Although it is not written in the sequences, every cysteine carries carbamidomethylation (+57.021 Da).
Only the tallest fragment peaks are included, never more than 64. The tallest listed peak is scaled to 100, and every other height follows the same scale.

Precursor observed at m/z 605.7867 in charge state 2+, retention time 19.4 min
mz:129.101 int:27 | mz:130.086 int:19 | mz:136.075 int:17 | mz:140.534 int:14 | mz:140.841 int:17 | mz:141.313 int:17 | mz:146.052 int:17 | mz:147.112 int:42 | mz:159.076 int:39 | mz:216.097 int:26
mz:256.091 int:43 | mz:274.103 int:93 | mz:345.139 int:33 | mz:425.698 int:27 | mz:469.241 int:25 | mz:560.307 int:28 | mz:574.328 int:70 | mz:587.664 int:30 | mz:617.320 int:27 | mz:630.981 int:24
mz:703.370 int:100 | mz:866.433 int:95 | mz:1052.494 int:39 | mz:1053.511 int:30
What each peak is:
  129.10 y1-H2O
  130.09 y1-NH3
  136.08 Imm-Y
  147.11 y1
  159.08 b2
  256.09 b3-H2O
  274.10 b3
  345.14 b4
  469.24 y8²⁺
  574.33 y5
  703.37 y6
  866.43 y7
  1052.49 y9
Best candidate: ASDAYEAAREK 99%
Modified residues: none
Elemental formula: C50H79N15O20
Monoisotopic mass: 1209.5626 Da
Share of listed intensity explained: 71%
Backbone bonds with an ion: 6 of 10
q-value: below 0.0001
Protein match: cysteine desulfurase (Fjoh_4655, A5FAW9)
Residues: 303-313
Organism: Flavobacterium johnsoniae
Neutral mass: 1209.559 Da
Stretches of unproven order: A1-S2, A7-E10

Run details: Species: Flavobacterium johnsoniae UW101. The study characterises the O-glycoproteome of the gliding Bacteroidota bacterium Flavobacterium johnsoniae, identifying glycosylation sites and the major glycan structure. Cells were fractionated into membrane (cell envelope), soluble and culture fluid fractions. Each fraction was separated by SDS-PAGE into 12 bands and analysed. The digest was prepared with trypsin. Data were collected on Orbitrap Fusion Lumos.